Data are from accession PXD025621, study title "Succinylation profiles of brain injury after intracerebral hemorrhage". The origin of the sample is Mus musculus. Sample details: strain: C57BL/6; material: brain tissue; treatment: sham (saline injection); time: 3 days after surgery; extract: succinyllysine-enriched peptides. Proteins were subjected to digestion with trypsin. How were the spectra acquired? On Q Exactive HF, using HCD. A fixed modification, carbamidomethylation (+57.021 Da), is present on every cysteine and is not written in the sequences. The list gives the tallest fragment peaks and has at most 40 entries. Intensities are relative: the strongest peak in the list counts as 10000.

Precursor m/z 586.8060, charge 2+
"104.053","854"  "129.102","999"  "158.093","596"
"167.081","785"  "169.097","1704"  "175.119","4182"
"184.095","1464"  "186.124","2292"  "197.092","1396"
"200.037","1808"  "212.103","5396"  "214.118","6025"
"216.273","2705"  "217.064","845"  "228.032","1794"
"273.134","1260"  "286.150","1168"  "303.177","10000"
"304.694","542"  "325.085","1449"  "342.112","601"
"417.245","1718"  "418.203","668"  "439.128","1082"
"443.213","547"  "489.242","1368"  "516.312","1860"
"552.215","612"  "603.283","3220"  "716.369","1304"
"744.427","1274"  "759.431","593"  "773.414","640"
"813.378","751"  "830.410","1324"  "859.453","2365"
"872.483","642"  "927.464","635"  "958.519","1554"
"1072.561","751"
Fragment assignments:
| m/z | ion |
|---|---|
| 303.18 | y2+ |
| 175.12 | y1+ |
| 273.13 | a2+ |
| 286.15 | y2-NH3+ |
| 872.48 | y6+ |
| 773.41 | y5+ |
| 158.09 | y1-NH3+ |
Rank 1: NWVK(succ)ELQR
How sure: 0.98
Molecular formula: C52H81N15O16
Monoisotopic mass: 1171.5986 Da
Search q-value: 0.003
Precursor neutral mass: 1171.597 Da